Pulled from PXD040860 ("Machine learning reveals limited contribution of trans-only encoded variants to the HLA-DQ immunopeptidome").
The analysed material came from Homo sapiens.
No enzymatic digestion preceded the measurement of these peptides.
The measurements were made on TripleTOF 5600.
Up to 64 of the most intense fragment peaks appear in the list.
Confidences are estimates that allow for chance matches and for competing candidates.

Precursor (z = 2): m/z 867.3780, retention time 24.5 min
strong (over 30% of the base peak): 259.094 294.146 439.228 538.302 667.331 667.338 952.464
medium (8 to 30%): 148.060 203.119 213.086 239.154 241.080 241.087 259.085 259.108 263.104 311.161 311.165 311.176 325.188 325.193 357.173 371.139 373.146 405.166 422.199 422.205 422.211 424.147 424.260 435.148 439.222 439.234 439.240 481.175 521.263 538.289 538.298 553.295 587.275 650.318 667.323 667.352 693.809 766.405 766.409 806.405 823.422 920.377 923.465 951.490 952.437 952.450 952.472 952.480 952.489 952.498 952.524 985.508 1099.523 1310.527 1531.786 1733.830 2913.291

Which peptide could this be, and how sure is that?
NPVQVEVGEFDDGAEE [99%]

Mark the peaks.
148.060	y1
259.094	y2-H2O
294.146	b3-NH3
311.176	b3
325.188	int(PVQ)
357.173	int(QVE)
405.166	y4
422.205	b4-NH3
435.148	int(FDDG)
439.228	b4
521.263	b5-NH3
538.298	b5
553.295	int(PVQVE)
650.318	b6-NH3
667.338	b6
766.409	b7
806.405	b8-NH3
823.422	b8
952.472	b9

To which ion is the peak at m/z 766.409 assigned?
What appears at m/z 766.409 is b7, namely the first 7 residues (NPVQVEV), charge 1+.

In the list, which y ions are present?
y1 and y4.

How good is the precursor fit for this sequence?
The error is -0.8 ppm relative to the theoretical m/z of 867.3787.

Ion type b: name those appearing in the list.
b3, b4, b5, b6, b7, b8 and b9.